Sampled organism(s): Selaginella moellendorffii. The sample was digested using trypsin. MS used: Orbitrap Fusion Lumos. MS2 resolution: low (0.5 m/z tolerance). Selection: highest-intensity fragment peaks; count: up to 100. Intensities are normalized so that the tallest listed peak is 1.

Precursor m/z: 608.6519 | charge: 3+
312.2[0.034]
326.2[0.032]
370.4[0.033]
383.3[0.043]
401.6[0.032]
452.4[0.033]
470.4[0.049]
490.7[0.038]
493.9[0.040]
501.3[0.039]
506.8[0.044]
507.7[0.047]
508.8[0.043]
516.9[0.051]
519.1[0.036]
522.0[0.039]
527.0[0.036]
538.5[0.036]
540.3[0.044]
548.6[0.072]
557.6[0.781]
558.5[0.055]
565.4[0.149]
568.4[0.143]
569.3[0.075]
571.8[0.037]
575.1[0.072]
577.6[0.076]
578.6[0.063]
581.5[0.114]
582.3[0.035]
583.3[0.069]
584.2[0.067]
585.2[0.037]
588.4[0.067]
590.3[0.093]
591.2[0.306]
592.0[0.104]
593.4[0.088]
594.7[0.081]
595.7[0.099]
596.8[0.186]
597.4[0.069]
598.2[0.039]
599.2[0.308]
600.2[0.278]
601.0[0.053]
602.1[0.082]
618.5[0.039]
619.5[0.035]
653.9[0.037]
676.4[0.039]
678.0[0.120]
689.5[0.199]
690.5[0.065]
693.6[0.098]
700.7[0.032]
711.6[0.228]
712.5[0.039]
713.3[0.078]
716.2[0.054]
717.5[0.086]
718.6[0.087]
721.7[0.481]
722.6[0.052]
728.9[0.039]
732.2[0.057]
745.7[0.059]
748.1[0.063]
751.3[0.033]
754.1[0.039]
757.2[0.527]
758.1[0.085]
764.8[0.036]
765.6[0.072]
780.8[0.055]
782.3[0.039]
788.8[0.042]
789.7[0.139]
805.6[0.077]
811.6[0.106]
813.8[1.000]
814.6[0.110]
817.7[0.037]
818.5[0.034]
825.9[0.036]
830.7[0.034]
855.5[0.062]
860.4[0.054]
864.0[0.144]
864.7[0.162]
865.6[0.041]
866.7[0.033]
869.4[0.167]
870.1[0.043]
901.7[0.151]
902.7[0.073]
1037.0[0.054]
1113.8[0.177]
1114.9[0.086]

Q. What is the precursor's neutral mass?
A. By the relation M = (m/z − 1.00728) × 3, M is 1822.934 Da.

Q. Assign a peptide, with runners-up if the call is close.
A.
1. PTLASIQPGGNVTFEHR: 0.99

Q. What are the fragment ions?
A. y4 at 588.4 | y5 at 689.5 | y10 at 1113.8 | y10++ at 557.6 | y12++ at 678.0 | y13++ at 721.7 | y15++ at 813.8 | y16++ at 864.0 | b5 at 470.4 | b7 at 711.6 | b12++ at 568.4 | b6-H2O at 565.4 | b7-H2O at 693.6 | y14++ or b15++ at 757.2 | y5 iso1 at 690.5 | b7 iso1 at 712.5 | y10 iso1 at 1114.9